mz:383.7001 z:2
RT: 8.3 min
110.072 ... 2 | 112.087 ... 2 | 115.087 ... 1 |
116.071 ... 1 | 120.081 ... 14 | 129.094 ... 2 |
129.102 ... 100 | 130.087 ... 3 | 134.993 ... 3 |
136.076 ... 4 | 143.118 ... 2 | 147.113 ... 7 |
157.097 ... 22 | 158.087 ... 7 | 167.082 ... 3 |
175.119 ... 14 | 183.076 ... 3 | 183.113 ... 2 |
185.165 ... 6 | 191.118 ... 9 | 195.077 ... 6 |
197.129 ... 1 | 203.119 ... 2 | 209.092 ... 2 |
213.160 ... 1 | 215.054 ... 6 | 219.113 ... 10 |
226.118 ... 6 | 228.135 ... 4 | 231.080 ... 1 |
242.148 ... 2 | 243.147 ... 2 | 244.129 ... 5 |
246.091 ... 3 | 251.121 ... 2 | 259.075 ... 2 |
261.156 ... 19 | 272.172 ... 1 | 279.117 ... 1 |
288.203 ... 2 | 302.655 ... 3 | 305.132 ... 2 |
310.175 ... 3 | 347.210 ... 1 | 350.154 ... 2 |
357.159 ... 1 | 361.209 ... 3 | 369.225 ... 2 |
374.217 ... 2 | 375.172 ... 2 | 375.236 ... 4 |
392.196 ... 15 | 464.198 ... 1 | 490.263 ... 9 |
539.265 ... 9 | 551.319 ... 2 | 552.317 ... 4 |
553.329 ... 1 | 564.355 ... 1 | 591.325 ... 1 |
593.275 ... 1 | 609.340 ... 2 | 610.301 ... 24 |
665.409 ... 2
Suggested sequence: GVAFMNK
How sure: strong
Theoretical neutral mass: 765.3843 Da | Mass error: +1.7 ppm | Cleavages seen: 5 of 6 | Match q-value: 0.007 | Order not shown by the fragments: G1-V2
Labelled peaks:
mz,ion
147.11,y1
261.16,y2
392.20,y3
539.27,y4
610.30,y5
157.10,b2
228.14,b3
130.09,y1-NH3
243.15,y2-H2O
244.13,y2-NH3
375.17,y3-NH3
593.28,y5-NH3
129.10,a2
191.12,int(AF-CO)
219.11,int(AF)
246.09,int(MN)
251.12,int(FM-CO)
279.12,int(FM)
350.15,int(AFM)
464.20,int(AFMN)
120.08,F immonium

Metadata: Species of origin: Brachypodium distachyon. Recorded for this sample: material: leaf; health: healthy; extract: co-immunoprecipitation eluate, in-gel trypsin digest. Protease: trypsin. The mass spectrometer used was Q Exactive HF, with HCD as the fragmentation method.